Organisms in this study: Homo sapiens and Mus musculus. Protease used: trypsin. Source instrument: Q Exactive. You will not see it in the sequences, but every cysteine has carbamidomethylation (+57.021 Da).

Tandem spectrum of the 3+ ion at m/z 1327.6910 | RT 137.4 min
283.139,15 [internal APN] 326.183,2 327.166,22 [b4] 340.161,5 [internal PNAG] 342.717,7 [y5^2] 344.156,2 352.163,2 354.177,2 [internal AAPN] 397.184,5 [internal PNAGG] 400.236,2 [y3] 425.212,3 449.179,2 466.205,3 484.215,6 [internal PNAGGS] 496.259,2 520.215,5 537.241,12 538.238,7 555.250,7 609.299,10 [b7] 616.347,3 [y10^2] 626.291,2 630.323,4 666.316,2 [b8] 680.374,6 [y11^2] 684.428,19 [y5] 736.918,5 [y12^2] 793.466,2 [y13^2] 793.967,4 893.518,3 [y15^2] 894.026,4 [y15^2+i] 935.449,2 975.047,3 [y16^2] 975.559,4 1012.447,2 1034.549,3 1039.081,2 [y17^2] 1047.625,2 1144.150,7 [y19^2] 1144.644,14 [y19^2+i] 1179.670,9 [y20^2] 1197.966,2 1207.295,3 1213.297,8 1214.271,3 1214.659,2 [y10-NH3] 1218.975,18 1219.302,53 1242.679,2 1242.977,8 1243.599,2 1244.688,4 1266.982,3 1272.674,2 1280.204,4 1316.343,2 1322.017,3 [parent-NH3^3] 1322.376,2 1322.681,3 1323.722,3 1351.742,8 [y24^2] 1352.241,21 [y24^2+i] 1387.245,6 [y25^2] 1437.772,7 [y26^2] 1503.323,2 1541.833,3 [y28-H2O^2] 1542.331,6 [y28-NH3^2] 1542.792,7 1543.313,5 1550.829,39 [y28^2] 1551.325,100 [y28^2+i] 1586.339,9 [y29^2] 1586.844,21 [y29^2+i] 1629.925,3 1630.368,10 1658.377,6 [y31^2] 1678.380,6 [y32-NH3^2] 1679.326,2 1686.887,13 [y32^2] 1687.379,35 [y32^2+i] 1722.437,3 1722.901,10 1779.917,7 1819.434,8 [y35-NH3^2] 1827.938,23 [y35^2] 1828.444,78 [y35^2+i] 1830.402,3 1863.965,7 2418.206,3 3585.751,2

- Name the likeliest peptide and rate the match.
  #1 (+42.01)-AAAAPNAGGSAPETAGSAEAPLQYSLLLQYLVGDKRQPR: 99%

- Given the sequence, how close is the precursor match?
  Calculation gives m/z 1327.6870, hence an error of +3.0 ppm.

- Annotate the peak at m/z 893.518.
  The m/z 893.518 peak is y15^2, meaning the last 15 residues (SLLLQYLVGDKRQPR), charge 2+.

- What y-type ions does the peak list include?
  y3, y5, y10, y11, y12, y13, y15, y16, y17, y19, y20, y24, y25, y26, y28, y29, y31, y32 and y35.

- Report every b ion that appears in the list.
  b4, b7 and b8.